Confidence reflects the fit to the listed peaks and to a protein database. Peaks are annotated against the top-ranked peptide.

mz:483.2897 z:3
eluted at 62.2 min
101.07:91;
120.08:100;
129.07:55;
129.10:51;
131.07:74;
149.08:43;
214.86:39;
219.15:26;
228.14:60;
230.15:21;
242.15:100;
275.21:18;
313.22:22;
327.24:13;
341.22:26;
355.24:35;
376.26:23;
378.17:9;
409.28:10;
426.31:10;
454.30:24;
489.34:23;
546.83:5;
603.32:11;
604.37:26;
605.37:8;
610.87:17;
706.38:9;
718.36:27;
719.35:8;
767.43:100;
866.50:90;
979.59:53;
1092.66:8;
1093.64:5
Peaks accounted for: 275.21 is y2 +KK, 376.26 is y3 +T, 489.34 is y4 +I, 604.37 is y5 +D, 767.43 is y6 +Y, 866.50 is y7 +V, 979.59 is y8 +L, 546.83 is y9++ +L, 610.87 is y11++ +GA, 129.07 is b2 +GA, 228.14 is b3 +V, 129.10 is y1-H2O, 101.07 is a2, 230.15 is int(TK), 242.15 is int(GAL), 341.22 is int(VGAL), 355.24 is int(GALL), 378.17 is int(VYD)
Likeliest peptide: GAVGALLVYDITKK (prob. 99%)
Formula: C67H114N16O19
Explained intensity: 65%
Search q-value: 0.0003
Source protein: Ras-related protein Rab-11A (PF3D7_1320600, Q76NM4)
Protein's organism: Plasmodium falciparum
Residues the ladder does not order: G1-A2, G4-A5

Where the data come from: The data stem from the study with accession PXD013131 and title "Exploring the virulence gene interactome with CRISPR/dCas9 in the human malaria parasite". Material from Plasmodium falciparum 3D7 was analysed. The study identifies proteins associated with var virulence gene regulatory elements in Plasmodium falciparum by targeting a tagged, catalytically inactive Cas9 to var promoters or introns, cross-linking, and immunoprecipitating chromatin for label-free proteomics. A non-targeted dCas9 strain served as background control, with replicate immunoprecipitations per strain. Sample details: strain: 3D7. Proteolysis was carried out with trypsin. MS instrument: Q Exactive HF-X | fragmentation: HCD.